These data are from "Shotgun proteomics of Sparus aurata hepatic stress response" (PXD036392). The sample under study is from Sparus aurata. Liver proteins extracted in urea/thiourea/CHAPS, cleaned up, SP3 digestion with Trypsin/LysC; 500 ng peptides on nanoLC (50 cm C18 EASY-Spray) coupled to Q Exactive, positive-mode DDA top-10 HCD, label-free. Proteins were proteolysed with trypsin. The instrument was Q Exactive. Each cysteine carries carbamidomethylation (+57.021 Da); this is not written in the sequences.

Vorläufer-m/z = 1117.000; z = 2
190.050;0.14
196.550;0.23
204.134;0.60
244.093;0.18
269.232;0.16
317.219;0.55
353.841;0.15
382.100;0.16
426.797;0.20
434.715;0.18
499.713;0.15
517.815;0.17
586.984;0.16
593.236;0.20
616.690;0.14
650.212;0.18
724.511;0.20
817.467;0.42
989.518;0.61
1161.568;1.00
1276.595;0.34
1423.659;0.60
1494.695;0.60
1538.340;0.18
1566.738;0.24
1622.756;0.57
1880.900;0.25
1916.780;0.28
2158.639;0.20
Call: GGEYGFGAAFDGDGDRNMVLGK - 90%
Calculated monoisotopic mass: 2231.9906 Da
Share of listed intensity explained: 66%
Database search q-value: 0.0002
Precursor neutral mass: 2231.985 Da
Order not shown by the fragments: G1-E3, Y4-F6, G7-A8, G12-D13, G14-D15, R16-V19, G21-K22
Labelled peaks:
204.134: y2
244.093: b3
317.219: y3
593.236: b6-H2O
817.467: y7
989.518: y9
1161.568: y11
1276.595: y12
1423.659: y13
1494.695: y14
1622.756: y16
1916.780: b19